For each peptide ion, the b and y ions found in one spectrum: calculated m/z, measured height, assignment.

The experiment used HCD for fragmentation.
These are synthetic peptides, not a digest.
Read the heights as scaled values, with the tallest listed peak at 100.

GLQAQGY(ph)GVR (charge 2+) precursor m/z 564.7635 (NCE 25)
171.11 21 b2
175.12 13 y1
299.17 54 b3
331.21 15 y3
370.21 24 b4
380.16 11 y6++
479.71 29 y8++
536.25 7 y9++
574.24 10 y4
631.26 92 y5
759.32 14 y6
830.36 100 y7
958.41 4 y8

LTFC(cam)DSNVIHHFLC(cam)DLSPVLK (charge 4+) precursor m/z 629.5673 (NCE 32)
147.11 51 y1
215.14 72 b2
228.66 6 y4++
260.20 55 y2
272.18 5 y5++
359.27 7 y3
362.21 3 b3
456.32 100 y4
466.25 8 y8++
543.35 64 y5
627.00 3 y16+++
637.27 5 b5
656.43 41 y6
662.81 5 b11++
664.86 39 y11++
665.34 38 y17+++
687.32 3 b17+++
718.69 38 y18+++
733.38 55 y12++
736.34 14 b12++
767.71 42 y19+++
771.46 38 y7
789.93 43 y13++
792.89 3 b13++
801.39 11 y20+++
838.34 6 b7
839.46 17 y14++
896.48 18 y15++
930.41 16 b15++
931.49 56 y8
937.41 5 b8
940.00 42 y16++
997.51 70 y17++
1044.58 21 y9
1077.53 60 y18++
1191.64 23 y10
1328.70 19 y11
1465.76 9 y12
1578.85 3 y13

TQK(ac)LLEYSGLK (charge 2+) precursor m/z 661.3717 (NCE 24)
147.11 7 y1
230.11 49 b2
260.20 1 y2
317.22 5 y3
400.22 46 b3
404.25 8 y4
513.30 20 b4
546.82 20 y9++
567.31 18 y5
610.85 11 y10++
626.39 8 b5
696.36 28 y6
755.43 5 b6
809.44 56 y7
918.49 1 b7
922.52 61 y8
1062.55 1 b9
1092.63 100 y9
1175.63 3 b10

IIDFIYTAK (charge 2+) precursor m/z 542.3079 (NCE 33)
147.11 11 y1
218.15 10 y2
227.18 17 b2
319.20 24 y3
342.20 10 b3
482.26 32 y4
489.27 3 b4
595.34 13 y5
742.41 21 y6
857.44 100 y7
970.52 28 y8

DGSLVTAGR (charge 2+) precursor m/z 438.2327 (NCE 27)
173.06 10 b2
175.12 3 y1
232.14 5 y2
252.15 2 y5++
260.09 25 b3
303.18 13 y3
373.17 10 b4
404.23 98 y4
472.24 4 b5
503.29 100 y5
616.38 23 y6
703.41 9 y7
760.43 3 y8